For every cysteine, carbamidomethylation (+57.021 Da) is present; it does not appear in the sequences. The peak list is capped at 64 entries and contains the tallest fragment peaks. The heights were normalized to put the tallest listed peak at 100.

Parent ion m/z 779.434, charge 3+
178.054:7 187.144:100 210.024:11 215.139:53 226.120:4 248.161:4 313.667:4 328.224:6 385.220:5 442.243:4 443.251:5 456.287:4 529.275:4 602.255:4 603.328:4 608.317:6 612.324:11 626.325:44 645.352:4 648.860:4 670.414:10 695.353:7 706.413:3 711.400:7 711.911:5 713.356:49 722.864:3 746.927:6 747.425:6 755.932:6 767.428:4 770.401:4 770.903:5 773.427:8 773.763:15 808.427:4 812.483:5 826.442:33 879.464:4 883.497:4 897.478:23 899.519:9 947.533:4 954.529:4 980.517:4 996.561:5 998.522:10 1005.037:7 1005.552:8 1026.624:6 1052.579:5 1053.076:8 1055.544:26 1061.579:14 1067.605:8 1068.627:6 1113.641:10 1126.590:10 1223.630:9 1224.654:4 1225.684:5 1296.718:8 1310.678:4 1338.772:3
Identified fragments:
248.161 y2
385.220 y3
442.243 y4
529.275 y5
626.325 y6
313.667 y6²⁺
713.356 y7
826.442 y8
897.478 y9
998.522 y10
1055.544 y11
1126.590 y12
1223.630 y13
612.324 y13²⁺
1310.678 y14
947.533 y19²⁺
1005.037 y20²⁺
1061.579 y21²⁺
215.139 b2
328.224 b3
443.251 b4
670.414 b6
1026.624 b9
1113.641 b10
1338.772 b13
755.932 b15²⁺
812.483 b16²⁺
608.317 y6-H2O
695.353 y7-H2O
808.427 y8-H2O
879.464 y9-H2O
980.517 y10-H2O
603.328 y13-H2O²⁺
1052.579 y21-H2O²⁺
1053.076 y21-NH3²⁺
711.400 b14-H2O²⁺
746.927 b15-H2O²⁺
747.425 b15-NH3²⁺
187.144 a2
773.427 p-H2O³⁺
773.763 p-NH3³⁺
226.120 PAG internal
Assignment: TILDKVKLDSPAGTALSPSGHTK, probability 99%
Molecular formula: C102H174N28O34 | Theoretical neutral mass: 2335.2747 Da | Matched intensity: 82% | Backbone bonds with an ion: 17 of 22 | Precursor neutral mass: 2335.280 Da

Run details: The study covers Homo sapiens and Mus musculus. Enzyme: trypsin. Analysis was carried out on Q Exactive.